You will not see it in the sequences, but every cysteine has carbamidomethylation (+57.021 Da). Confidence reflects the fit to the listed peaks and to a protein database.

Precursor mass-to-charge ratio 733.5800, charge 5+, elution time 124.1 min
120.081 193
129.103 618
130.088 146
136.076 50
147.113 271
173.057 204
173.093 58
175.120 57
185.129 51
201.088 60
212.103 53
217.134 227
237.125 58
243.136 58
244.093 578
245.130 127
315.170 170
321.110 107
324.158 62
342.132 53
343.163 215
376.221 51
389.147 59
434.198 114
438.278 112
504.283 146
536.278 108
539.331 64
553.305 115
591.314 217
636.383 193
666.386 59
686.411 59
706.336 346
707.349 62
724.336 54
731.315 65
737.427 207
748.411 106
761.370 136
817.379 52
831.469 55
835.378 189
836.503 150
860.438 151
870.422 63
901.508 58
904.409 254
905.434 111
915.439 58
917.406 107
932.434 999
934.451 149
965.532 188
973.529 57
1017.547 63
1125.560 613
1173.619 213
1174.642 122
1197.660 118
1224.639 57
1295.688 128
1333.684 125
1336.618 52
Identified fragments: 147.113: y1; 376.221: y4; 504.283: y6; 591.314: y7; 706.336: y8; 835.378: y9; 932.434: y10; 245.130: b2; 1017.547: b9; 1125.560: b33+++; 129.103: y1-H2O; 130.088: y1-NH3; 817.379: y9-H2O; 217.134: a2; 212.103: int. GGP; 324.158: int. PPE; 342.132: int. PED; 120.081: imm. F; 136.076: imm. Y
Leading candidate: PFYRPLGSVNSDKPLTNPRPPSVGGPPEDSGASAAK at M+1 [0.90]
Calculated mass: 3661.8489 Da
Matched intensity: 46%
Cleavages seen: 10 of 35
Taxon: Homo sapiens
Observed mass: 3662.864 Da (M+1 peak)

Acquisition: Taxonomy: Homo sapiens. Recorded for this sample: strain: HEK293T; material: cells; method: Q Exactive, data-dependent MS/MS. The peptides come from proteins digested with trypsin. The spectra were recorded with HCD fragmentation.